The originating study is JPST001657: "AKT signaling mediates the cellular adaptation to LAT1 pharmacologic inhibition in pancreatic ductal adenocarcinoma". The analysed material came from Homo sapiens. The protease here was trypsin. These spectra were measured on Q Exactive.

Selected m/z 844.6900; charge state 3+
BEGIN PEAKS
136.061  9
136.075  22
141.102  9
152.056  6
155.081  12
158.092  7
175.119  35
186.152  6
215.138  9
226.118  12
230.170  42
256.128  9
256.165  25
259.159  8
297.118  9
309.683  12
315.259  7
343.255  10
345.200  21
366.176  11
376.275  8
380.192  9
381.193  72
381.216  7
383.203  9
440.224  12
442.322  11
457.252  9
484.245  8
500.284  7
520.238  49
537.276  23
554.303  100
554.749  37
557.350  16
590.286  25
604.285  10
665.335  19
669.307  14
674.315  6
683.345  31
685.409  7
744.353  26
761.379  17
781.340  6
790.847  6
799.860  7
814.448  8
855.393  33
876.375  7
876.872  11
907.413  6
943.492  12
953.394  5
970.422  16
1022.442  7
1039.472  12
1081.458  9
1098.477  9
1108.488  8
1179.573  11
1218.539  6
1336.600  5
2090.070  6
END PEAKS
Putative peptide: [+229.1629]-MREDYDS[+79.9663]VEQDGDEPGPQR
Estimated probability: 99%
Elemental formula: C97[13C]4H156N28[15N]O43PS; Precursor mass error: +0.3 ppm; Source protein: RNA-binding protein 8A (RBM8A, Q9Y5S9); Position in protein: 50-68; Taxon: Homo sapiens
Labelled peaks:
BEGIN PEAKS
136.061  9 unassigned
136.075  22 immonium Y
141.102  9 unassigned
152.056  6 unassigned
155.081  12 int(PG)
158.092  7 y1-NH3
175.119  35 y1
186.152  6 unassigned
215.138  9 unassigned
226.118  12 int(PQ)
230.170  42 cleaved tag
256.128  9 unassigned
256.165  25 unassigned
259.159  8 b2++
297.118  9 unassigned
309.683  12 unassigned
315.259  7 unassigned
343.255  10 unassigned
345.200  21 unassigned
366.176  11 unassigned
376.275  8 unassigned
380.192  9 int(PGPQ)
381.193  72 b4++
381.216  7 unassigned
383.203  9 y3-NH3
440.224  12 y4-NH3
442.322  11 unassigned
457.252  9 y4
484.245  8 unassigned
500.284  7 b2-NH3
520.238  49 b6++
537.276  23 y5-NH3
554.303  100 y5
554.749  37 b7-H3PO4++
557.350  16 unassigned
590.286  25 unassigned
604.285  10 b8-H3PO4++
665.335  19 y6-H2O
669.307  14 unassigned
674.315  6 unassigned
683.345  31 y6
685.409  7 unassigned
744.353  26 b4-NH3
761.379  17 b4
781.340  6 y7-NH3
790.847  6 unassigned
799.860  7 unassigned
814.448  8 unassigned
855.393  33 y8
876.375  7 b13-H3PO4++
876.872  11 b13-H3PO4++ isotope
907.413  6 b5-NH3
943.492  12 unassigned
953.394  5 y9-NH3
970.422  16 y9
1022.442  7 b6-NH3
1039.472  12 b6
1081.458  9 y10-NH3
1098.477  9 y10
1108.488  8 b7-H3PO4
1179.573  11 unassigned
1218.539  6 unassigned
1336.600  5 b9-H3PO4
2090.070  6 unassigned
END PEAKS